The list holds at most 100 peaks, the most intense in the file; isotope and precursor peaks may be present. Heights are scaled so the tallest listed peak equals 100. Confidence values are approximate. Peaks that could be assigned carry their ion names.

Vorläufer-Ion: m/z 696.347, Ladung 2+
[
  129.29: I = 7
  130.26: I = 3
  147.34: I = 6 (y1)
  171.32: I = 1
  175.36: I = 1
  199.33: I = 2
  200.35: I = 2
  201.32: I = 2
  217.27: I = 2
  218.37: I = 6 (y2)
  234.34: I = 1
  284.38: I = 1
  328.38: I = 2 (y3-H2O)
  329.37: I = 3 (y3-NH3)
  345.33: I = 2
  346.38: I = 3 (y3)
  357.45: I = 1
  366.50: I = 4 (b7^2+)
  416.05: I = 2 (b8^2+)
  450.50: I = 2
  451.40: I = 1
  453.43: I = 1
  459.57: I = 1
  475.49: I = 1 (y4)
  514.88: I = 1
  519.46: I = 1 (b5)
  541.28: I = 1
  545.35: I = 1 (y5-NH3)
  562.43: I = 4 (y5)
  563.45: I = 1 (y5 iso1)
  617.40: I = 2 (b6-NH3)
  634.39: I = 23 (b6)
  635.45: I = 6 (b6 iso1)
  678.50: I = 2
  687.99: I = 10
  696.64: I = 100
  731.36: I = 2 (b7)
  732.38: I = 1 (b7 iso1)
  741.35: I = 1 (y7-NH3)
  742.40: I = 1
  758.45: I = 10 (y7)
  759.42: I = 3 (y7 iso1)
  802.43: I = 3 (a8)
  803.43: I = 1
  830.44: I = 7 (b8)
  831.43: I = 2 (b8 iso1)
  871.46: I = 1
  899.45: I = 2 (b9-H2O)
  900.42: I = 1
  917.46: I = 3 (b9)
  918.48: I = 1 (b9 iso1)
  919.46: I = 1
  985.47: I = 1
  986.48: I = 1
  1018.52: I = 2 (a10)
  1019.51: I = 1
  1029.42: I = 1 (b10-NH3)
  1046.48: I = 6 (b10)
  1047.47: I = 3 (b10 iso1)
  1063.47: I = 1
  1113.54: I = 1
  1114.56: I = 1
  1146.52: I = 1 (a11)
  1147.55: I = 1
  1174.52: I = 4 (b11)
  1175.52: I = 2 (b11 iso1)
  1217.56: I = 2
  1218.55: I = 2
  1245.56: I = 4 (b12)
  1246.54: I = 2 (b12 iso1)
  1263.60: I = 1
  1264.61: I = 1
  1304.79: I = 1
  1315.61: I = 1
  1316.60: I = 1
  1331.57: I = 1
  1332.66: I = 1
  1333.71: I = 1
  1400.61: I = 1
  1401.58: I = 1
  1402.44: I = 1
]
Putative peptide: RGFSADPVSEQAK
Probability correct: 99%
PTMs: none | Chemical formula: C59H94N18O21 | Intensity explained: 44% | Bond coverage: 8 of 12 | Residues whose order the peaks leave open: R1-A5

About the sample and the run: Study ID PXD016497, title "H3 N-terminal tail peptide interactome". The specimen is from Xenopus laevis. The proteins had been digested by trypsin. The spectra come from Orbitrap Fusion, and fragmentation was by HCD. MS2 resolution: low (0.5 m/z tolerance).